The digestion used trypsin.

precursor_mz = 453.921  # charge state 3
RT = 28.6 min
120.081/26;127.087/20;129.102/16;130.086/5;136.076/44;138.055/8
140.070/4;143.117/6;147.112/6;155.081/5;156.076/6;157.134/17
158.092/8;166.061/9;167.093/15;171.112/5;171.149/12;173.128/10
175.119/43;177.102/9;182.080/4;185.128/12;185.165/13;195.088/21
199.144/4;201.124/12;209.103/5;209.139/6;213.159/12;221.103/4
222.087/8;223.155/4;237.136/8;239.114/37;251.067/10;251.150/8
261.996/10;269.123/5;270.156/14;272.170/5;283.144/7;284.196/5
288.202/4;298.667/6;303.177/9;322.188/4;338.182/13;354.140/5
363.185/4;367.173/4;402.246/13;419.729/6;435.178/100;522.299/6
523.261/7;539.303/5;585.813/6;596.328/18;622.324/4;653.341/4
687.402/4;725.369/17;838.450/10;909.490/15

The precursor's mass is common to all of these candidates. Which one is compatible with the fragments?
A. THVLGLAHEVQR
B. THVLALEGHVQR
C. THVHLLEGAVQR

Final answer: B, THVLALEGHVQR.

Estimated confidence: almost certain
Peak identities: 175.12 [y1], 303.18 [y2], 402.25 [y3], 539.30 [y4], 270.16 [y4^2], 596.33 [y5], 298.67 [y5^2], 725.37 [y6], 363.19 [y6^2], 838.45 [y7], 419.73 [y7^2], 909.49 [y8], 239.11 [b2], 338.18 [b3], 522.30 [b5], 158.09 [y1-NH3], 221.10 [b2-H2O], 284.20 [VLA internal]